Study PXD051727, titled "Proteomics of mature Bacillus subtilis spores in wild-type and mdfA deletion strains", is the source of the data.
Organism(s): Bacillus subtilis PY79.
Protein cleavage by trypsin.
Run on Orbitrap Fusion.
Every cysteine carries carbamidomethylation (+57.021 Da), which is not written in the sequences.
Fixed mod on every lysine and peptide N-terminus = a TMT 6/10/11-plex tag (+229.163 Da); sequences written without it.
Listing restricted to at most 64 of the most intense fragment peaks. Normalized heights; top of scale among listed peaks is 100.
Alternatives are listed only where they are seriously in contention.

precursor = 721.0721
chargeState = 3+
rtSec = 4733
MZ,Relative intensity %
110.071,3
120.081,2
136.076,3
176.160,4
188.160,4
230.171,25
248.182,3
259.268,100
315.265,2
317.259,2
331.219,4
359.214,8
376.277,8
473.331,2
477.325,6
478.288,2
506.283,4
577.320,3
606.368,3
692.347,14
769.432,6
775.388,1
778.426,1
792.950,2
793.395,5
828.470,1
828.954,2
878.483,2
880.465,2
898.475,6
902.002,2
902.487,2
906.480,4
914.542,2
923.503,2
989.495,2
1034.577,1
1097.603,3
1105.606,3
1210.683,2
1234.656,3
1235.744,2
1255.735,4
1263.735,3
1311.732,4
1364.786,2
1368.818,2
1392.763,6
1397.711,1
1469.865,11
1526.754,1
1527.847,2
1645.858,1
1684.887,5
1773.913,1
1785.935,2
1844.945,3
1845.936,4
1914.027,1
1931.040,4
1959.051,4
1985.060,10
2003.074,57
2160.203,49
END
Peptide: EFADTLKEYETK
Reliability: 0.99
PTMs: only the fixed ones; Molecular formula: C90[13C]12H160N17[15N]3O30; Backbone bonds with an ion: 11 of 11; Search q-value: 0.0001; Taxon: Bacillus subtilis; Measured neutral mass: 2160.194 Da; Residues whose order the peaks leave open: none
Ions assigned:
ion	m/z
imm(F)	120.08
imm(Y)	136.08
whole tag	230.17
a1	331.22
b1	359.21
y1	376.28
y2	477.33
a2	478.29
b2	506.28
b3	577.32
y3	606.37
b4	692.35
y4	769.43
b5-H2O	775.39
b9^2	778.43
y9^2	792.95
b5	793.40
y10^2	828.47
a6	878.48
y5-H2O	880.47
y5	898.48
y11^2	902.00
b6	906.48
a7	1235.74
y6	1255.74
b7	1263.74
y7	1368.82
y8	1469.87
b10	1684.89
b11	1785.94